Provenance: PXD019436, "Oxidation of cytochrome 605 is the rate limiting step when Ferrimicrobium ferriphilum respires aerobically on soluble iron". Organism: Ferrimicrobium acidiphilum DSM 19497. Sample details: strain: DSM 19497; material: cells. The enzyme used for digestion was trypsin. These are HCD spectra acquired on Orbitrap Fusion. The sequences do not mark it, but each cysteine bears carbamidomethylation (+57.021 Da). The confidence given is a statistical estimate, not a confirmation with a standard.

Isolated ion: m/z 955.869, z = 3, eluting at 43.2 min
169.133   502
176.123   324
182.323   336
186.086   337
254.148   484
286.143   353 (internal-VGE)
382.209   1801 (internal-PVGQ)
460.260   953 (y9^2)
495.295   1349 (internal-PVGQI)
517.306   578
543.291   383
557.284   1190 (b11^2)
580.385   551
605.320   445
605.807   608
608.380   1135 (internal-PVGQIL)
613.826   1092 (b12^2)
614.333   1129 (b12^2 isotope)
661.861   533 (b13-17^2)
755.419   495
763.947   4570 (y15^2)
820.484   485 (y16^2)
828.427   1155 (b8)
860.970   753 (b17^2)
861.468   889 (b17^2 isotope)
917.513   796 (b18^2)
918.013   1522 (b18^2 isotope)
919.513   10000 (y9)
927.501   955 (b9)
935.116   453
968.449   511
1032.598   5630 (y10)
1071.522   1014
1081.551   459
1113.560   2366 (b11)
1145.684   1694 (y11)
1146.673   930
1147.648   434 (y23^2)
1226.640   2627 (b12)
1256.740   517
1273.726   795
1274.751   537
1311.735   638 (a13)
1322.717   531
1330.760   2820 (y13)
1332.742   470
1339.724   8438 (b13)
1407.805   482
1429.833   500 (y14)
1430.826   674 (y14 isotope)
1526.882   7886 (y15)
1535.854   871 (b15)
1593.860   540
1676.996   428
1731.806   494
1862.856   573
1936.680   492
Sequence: KINSEGAQVGELLPVGQILPTSTSVSLK
ID confidence: fairly high
Molecular formula: C126H217N33O42 | Theoretical neutral mass: 2864.5859 Da | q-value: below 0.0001 | From protein: Leucine-specific-binding protein (livK, A0A0D8FQH3) | Location: 377-404 | Species: Ferrimicrobium acidiphilum | Specificity: one end was not made by the enzyme